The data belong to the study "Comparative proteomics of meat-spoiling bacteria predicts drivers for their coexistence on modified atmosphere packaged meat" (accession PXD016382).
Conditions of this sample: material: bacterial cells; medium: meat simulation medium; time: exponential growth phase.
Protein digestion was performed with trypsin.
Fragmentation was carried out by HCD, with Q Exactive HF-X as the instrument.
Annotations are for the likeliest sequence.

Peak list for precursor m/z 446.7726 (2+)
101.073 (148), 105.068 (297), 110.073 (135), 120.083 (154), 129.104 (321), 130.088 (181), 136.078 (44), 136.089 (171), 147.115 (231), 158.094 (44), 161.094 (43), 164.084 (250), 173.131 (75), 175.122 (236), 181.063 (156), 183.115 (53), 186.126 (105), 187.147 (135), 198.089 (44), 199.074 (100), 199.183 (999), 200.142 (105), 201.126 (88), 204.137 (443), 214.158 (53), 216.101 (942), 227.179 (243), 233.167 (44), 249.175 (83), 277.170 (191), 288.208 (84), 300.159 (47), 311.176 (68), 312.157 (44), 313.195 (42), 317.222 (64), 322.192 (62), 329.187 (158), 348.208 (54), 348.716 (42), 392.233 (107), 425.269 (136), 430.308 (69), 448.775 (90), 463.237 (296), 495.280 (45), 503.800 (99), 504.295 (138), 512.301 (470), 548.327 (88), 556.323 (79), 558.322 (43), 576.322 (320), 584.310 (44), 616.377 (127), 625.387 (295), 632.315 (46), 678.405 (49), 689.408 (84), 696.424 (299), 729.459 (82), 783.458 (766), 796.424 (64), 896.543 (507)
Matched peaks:
147.115 y(1) +K
204.137 y(2) +G
317.222 y(3) +L
430.308 y(4) +L
616.377 y(6) +AD
729.459 y(7) +L
164.084 b(1) +[Delta:H(2)C(2)]-H
277.170 b(2) +L
348.208 b(3) +A
463.237 b(4) +D
576.322 b(5) +L
689.408 b(6) +L
129.104 y(1)-H2O
130.088 y(1)-NH3
186.126 y(2)-H2O
136.089 a(1)
249.175 a(2)
548.327 a(5)
300.159 internal LAD
110.073 immonium H
Peptide candidates: {"[Delta:H(2)C(2)]-HLADLLGK": "highly likely"}
Modified residues: an acetaldehyde adduct on the N-terminus | Theoretical neutral mass: 891.5178 Da | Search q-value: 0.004 | Protein's organism: Brochothrix thermosphacta